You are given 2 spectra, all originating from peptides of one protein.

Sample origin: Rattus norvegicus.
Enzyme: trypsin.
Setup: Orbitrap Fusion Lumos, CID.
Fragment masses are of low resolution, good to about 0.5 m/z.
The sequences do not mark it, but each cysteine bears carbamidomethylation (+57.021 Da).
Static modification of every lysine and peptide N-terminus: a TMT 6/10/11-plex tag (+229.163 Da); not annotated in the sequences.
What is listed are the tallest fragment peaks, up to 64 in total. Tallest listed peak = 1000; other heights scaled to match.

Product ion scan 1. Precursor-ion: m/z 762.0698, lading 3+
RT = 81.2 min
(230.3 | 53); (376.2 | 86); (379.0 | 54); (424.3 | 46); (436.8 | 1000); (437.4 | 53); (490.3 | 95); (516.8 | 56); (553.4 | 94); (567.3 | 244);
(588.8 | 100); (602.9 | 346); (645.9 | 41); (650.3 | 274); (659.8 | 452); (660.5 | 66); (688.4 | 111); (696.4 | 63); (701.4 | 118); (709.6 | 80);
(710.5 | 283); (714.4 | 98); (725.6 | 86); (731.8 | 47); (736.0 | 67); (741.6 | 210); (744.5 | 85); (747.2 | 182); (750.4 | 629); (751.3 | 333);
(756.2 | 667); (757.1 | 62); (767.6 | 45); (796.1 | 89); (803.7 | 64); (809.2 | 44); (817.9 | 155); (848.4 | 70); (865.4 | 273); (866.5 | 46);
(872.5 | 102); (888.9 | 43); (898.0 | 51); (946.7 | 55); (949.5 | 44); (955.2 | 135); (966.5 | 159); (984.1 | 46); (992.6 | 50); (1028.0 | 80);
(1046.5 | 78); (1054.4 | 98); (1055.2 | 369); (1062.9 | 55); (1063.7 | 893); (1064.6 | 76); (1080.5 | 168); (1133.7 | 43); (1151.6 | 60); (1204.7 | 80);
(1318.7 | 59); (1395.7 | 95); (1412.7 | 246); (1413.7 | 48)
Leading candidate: AKVDCTANTNTCNK, 99%
What each peak is:
436.8	b4^2
756.2	precursor-18^3
659.8	b8^2
602.9	b7^2
710.5	b9^2
650.3	y3
865.4	y5
1412.7	y10
567.3	b6^2 or y8-18^2
1080.5	y7
966.5	y6
817.9	b11^2
955.2	b13^2
701.4	b9-18^2
872.5	b4
490.3	y2
376.2	y1
1204.7	b7
848.4	y5-17
1151.6	y8
1318.7	b8
516.8	b5^2
898.0	b12^2
992.6	y13^2
1413.7	y10 isotope
866.5	y5 isotope
767.6	b10^2
949.5	y6-17
888.9	b12-18^2
1133.7	b6

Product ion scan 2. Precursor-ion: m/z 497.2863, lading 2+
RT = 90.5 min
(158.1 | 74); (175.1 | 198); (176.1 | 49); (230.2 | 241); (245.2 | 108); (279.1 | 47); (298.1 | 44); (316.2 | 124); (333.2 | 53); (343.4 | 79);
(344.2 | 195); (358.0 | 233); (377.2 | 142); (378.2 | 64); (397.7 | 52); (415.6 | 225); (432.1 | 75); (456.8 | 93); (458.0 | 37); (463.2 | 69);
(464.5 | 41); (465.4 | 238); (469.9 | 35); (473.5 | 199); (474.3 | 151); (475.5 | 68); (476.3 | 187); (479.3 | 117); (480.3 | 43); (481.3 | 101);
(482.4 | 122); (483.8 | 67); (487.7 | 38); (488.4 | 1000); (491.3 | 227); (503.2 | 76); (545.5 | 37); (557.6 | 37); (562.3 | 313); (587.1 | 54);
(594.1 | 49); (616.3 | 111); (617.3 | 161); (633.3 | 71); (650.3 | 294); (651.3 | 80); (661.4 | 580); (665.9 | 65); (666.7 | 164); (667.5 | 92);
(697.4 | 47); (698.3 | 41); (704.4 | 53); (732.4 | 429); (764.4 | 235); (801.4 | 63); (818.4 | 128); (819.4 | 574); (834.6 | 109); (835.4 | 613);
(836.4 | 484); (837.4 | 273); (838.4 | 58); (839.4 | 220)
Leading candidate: NFAVASR, 99%
What each peak is:
488.4	precursor-18^2
661.4	b4
819.4	b6
732.4	b5
562.3	b3
650.3	y6
491.3	b2
175.1	y1
344.2	b1
316.2	a1
245.2	y2-17
651.3	y6 isotope
503.2	y5
158.1	y1-17
801.4	b6-18
333.2	y3

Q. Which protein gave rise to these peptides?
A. Protein disulfide-isomerase A3 (Pdia3, P11598).

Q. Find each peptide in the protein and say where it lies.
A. AKVDCTANTNTCNK (81-94), NFAVASR (298-304).

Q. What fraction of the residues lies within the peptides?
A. The protein has 505 residues and they cover 21 of them (4%).